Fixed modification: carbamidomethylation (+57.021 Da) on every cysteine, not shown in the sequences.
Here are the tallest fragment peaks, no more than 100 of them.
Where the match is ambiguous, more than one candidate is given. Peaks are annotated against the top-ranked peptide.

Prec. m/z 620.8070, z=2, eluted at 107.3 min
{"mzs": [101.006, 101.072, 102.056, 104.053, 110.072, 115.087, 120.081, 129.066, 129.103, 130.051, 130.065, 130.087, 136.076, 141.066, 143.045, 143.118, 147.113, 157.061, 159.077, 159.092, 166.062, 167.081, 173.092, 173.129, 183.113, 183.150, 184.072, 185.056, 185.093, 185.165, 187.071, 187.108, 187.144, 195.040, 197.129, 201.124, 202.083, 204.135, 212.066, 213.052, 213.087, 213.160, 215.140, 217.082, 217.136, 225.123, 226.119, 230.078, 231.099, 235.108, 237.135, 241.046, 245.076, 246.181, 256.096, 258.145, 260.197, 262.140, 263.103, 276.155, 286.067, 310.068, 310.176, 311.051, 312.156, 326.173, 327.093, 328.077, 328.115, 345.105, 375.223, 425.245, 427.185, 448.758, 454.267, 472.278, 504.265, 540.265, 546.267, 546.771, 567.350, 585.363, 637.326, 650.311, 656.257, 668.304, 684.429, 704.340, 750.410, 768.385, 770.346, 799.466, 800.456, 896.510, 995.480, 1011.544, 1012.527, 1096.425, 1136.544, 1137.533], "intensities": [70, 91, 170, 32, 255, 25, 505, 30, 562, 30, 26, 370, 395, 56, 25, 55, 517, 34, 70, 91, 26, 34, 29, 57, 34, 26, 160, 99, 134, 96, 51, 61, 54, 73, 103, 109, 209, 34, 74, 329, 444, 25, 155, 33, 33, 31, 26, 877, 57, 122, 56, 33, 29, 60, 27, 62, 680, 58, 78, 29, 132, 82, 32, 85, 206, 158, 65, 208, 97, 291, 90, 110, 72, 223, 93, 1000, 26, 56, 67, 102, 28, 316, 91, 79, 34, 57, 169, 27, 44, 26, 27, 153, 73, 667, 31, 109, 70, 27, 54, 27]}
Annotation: 147.113 is y1+ | 260.197 is y2+ | 375.223 is y3+ | 472.278 is y4+ | 585.363 is y5+ | 684.429 is y6+ | 896.510 is y8+ | 448.758 is y8++ | 1011.544 is y9+ | 230.078 is b2+ | 345.105 is b3+ | 656.257 is b6+ | 129.103 is y1-H2O+ | 130.087 is y1-NH3+ | 454.267 is y4-H2O+ | 567.350 is y5-H2O+ | 212.066 is b2-H2O+ | 213.052 is b2-NH3+ | 327.093 is b3-H2O+ | 328.077 is b3-NH3+ | 202.083 is a2+ | 185.093 is DP-CO internal | 185.165 is VL-CO internal | 213.087 is DP internal | 213.160 is VL internal | 312.156 is PDV internal | 326.173 is LPD internal | 328.115 is DDP internal | 427.185 is DPDV internal
Sequence: NDDPDVLPDLK 99%
Modified residues: none; Monoisotopic mass: 1239.5983 Da; Precursor mass error: +0.9 ppm; Intensity explained: 61%; Bond coverage: 8 of 10; Taxon: Homo sapiens; Neutral mass: 1239.599 Da

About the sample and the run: Taxonomy: Homo sapiens. The fragmentation method was HCD.